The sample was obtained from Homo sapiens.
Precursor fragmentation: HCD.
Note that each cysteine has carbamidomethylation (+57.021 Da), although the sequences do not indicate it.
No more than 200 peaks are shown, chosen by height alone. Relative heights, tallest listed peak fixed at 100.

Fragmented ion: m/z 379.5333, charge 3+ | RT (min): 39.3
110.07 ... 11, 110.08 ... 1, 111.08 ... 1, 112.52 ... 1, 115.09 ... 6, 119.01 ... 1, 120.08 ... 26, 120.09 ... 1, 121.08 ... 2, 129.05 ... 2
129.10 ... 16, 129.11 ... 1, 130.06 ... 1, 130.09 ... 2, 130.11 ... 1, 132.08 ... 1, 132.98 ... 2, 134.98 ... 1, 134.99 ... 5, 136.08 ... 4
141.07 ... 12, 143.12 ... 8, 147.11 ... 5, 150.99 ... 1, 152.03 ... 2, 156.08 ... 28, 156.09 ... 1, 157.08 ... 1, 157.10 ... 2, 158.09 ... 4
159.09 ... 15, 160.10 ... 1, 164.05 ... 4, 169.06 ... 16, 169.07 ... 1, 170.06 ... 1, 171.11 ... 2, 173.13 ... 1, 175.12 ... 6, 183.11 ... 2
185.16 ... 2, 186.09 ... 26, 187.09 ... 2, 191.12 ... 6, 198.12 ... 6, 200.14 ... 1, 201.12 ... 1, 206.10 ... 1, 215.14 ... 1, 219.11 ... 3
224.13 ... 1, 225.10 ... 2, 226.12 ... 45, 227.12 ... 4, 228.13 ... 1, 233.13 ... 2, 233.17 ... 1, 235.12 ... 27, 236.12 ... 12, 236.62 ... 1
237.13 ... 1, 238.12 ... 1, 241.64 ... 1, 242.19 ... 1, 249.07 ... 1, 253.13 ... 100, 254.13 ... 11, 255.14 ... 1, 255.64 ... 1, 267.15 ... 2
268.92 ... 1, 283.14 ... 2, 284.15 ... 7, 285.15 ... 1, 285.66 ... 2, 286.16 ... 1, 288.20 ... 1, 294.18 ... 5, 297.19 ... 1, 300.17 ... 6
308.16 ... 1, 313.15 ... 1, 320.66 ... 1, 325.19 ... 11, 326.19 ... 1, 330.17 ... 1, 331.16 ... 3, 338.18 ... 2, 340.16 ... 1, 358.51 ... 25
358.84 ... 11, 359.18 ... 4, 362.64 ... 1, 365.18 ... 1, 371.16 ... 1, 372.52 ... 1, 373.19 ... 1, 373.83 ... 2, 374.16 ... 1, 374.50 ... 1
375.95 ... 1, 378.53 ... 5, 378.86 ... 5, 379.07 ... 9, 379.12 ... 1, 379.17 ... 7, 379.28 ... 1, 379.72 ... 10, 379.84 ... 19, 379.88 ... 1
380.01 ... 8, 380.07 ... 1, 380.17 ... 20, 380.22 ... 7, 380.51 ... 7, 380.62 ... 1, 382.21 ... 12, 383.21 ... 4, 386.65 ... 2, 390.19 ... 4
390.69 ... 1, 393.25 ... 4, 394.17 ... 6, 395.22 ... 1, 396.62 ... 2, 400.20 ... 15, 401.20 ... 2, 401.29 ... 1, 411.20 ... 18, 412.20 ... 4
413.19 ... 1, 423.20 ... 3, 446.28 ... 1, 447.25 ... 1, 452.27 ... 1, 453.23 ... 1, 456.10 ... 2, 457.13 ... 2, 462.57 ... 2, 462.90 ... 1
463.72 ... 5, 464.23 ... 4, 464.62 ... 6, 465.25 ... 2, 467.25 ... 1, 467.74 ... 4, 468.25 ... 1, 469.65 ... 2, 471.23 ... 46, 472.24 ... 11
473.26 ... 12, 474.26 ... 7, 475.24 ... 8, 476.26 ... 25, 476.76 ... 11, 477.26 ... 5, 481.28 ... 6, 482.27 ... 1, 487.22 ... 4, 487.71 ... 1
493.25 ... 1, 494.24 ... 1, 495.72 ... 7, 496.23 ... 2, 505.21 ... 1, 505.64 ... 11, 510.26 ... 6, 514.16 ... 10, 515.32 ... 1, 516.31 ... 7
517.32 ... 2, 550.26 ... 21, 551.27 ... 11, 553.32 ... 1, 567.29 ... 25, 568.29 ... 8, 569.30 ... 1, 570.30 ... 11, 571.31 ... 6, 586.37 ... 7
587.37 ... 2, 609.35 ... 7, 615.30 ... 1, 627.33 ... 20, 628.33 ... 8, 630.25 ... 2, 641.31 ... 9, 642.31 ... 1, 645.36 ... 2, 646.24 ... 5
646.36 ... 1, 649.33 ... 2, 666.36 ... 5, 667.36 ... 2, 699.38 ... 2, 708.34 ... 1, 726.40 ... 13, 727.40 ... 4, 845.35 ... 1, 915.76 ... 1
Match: ANPQVGVAFPH (0.99)
Chemical formula: C52H77N15O14; Calculated mass: 1135.5774 Da; Explained intensity: 58%; Measured neutral mass: 1135.578 Da
Peaks accounted for: imm. H 110.07 | imm. H isotope 111.08 | imm. F 120.08 | imm. F isotope 121.08 | VG-CO internal 129.10 | VA-CO internal 143.12 | y1 156.08 | y1 isotope 157.08 | VG internal 157.10 | a2 158.09 | b2-NH3 169.06 | VA internal 171.11 | b2 186.09 | b2 isotope 187.09 | AF-CO internal 191.12 | PQ-CO internal 198.12 | QV-CO internal 200.14 | AF internal 219.11 | PQ internal 226.12 | PQ internal isotope 227.12 | QV internal 228.13 | y2-H2O 235.12 | y2 253.13 | y2 isotope 254.13 | y2 2nd isotope 255.14 | b3 283.14 | y5++ 285.66 | y5++ isotope 286.16 | PQV internal 325.19 | PQV internal isotope 326.19 | NPQ internal 340.16 | PQVG internal 382.21 | b4-NH3 394.17 | y3 400.20 | y3 isotope 401.20 | b4 411.20 | b4 isotope 412.20 | y9-NH3++ 467.74 | y9-NH3++ isotope 468.25 | y4 471.23 | y4 isotope 472.24 | y9++ 476.26 | y9++ isotope 476.76 | y9++ 2nd isotope 477.26 | PQVGV internal 481.28 | a5 482.27 | b5-NH3 493.25 | b5 510.26 | b6-NH3 550.26 | b6-NH3 isotope 551.27 | b6 567.29 | b6 isotope 568.29 | y5 570.30 | y6 627.33 | y6 isotope 628.33 | b7-NH3 649.33 | b7 666.36 | b7 isotope 667.36 | y7 726.40 | y7 isotope 727.40